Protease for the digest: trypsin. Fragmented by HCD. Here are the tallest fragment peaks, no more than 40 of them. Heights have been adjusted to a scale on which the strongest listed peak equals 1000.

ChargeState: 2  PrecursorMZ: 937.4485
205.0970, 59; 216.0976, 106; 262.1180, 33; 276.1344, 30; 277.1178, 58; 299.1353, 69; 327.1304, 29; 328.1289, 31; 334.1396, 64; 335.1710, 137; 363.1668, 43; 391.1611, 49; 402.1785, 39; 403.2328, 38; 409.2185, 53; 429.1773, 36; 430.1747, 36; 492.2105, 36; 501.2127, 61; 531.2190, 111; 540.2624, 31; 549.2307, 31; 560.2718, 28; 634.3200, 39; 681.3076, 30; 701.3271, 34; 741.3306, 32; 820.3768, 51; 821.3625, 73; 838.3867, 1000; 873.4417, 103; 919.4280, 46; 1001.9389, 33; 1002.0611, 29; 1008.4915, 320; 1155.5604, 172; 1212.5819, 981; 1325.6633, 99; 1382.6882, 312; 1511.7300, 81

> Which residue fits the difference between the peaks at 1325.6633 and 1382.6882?
Gap of 57.0249 observed, consistent with residue mass 57.0215 for glycine (G).

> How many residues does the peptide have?
The peptide has 18 residues.

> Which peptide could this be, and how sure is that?
TGGFEGIGFAVPSNMAYR (prob. 99%)

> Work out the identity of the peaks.
409.2185 (y3); 540.2624 (y4); 741.3306 (y6); 838.3867 (y7); 1008.4915 (y9); 1155.5604 (y10); 1212.5819 (y11); 1325.6633 (y12); 1382.6882 (y13); 1511.7300 (y14); 216.0976 (b3); 363.1668 (b4); 492.2105 (b5); 549.2307 (b6); 820.3768 (y7-H2O); 821.3625 (y7-NH3); 531.2190 (b6-H2O); 701.3271 (b8-H2O); 919.4280 (b10-H2O); 335.1710 (a4); 205.0970 (internal GF); 262.1180 (internal GGF); 276.1344 (internal GFA); 277.1178 (internal FE); 299.1353 (internal PSN); 334.1396 (internal GFE); 391.1611 (internal GGFE); 430.1747 (internal PSNM); 501.2127 (internal PSNMA)

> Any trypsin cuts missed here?
No, none.

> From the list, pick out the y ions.
y3, y4, y6, y7, y9, y10, y11, y12, y13 and y14.

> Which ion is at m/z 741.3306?
The peak at m/z 741.3306 is the ion y6, which here means the last 6 residues (SNMAYR), charge 1+.

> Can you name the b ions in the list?
b3, b4, b5 and b6.